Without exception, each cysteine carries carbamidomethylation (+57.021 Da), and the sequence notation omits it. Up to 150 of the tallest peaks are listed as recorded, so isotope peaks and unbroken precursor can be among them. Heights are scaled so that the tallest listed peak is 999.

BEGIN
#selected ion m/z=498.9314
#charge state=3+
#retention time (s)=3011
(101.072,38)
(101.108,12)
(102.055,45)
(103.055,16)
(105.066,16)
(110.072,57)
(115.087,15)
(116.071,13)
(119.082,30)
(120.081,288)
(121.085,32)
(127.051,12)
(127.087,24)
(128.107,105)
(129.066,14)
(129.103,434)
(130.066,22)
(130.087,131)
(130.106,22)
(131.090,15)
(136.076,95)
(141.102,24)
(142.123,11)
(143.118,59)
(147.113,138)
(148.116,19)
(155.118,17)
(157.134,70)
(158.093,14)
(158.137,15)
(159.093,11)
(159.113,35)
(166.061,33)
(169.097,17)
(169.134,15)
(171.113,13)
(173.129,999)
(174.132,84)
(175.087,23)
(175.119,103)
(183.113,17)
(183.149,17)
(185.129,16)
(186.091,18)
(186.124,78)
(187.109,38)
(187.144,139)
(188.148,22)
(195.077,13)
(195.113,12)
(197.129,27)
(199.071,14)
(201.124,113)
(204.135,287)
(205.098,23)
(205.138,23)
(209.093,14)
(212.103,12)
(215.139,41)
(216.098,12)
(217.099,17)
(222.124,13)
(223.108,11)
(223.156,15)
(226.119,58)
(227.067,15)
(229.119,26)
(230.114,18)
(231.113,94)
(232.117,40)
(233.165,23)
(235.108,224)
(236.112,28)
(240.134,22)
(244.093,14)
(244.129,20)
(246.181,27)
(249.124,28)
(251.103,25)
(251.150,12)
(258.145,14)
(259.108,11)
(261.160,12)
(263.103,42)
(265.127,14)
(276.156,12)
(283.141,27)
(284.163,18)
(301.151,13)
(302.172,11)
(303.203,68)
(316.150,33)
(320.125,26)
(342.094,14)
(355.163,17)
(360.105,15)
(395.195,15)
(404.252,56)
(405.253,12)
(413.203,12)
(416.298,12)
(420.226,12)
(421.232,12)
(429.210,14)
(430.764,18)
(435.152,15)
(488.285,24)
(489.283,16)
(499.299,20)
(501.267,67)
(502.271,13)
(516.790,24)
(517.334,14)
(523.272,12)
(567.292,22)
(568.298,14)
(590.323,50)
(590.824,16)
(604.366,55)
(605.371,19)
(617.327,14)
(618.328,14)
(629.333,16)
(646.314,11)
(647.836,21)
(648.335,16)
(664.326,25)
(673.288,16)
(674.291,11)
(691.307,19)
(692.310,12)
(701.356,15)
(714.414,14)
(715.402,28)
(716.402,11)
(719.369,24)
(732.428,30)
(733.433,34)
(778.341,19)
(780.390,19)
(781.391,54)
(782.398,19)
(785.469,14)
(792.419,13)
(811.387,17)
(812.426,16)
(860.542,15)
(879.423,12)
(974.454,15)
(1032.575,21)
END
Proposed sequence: SIDFGDKQSLTVGK - 99%
Modified residues: none | Molecular formula: C65H107N17O23 | Theoretical neutral mass: 1493.7726 Da | Error: -0.1 ppm | Bonds covered: 11 of 13 | Observed mass: 1493.772 Da
Ions assigned: y1 = 147.11, y2 = 204.14, y3 = 303.20, y4 = 404.25, y5 = 517.33, y6 = 604.37, y7 = 732.43, y8^2 = 430.76, y10 = 1032.58, y10^2 = 516.79, y11^2 = 590.32, y12^2 = 647.84, b2 = 201.12, b3 = 316.15, y1-18 = 129.10, y1-17 = 130.09, y2-18 = 186.12, y2-17 = 187.11, y7-18 = 714.41, y7-17 = 715.40, b2-18 = 183.11, a2 = 173.13, internal LT-28 = 187.14, internal LT-18 = 197.13, internal FG = 205.10, internal LT = 215.14, internal QS = 216.10, internal ID = 229.12, internal DF-28 = 235.11, internal TVG-18 = 240.13, internal DK = 244.13, internal TVG = 258.15, internal DF = 263.10, internal SLT-18 = 284.16, internal GDK = 301.15, internal SLT = 302.17, internal DFG = 320.13, internal GDKQ = 429.21, internal DFGD = 435.15, imm(Q) = 101.07, imm(K) = 101.11, imm(F) = 120.08, imm(F) 13C = 121.09, y1-18 13C = 130.11, y1-17 13C = 131.09, y1 13C = 148.12, a2 13C = 174.13, internal LT-28 13C = 188.15, y2 13C = 205.14, internal DF-28 13C = 236.11, y4 13C = 405.25, y11^2 13C = 590.82, y6 13C = 605.37, y12^2 13C = 648.34, y7-17 13C = 716.40

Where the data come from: The sample is from Homo sapiens. Recorded for this sample: strain: primary human umbilical vein endothelial cells (HUVEC); material: cells; extract: nuclear protein fraction; treatment: untreated control; method: Q Exactive, data-dependent label-free. MS/MS fragmentation: HCD.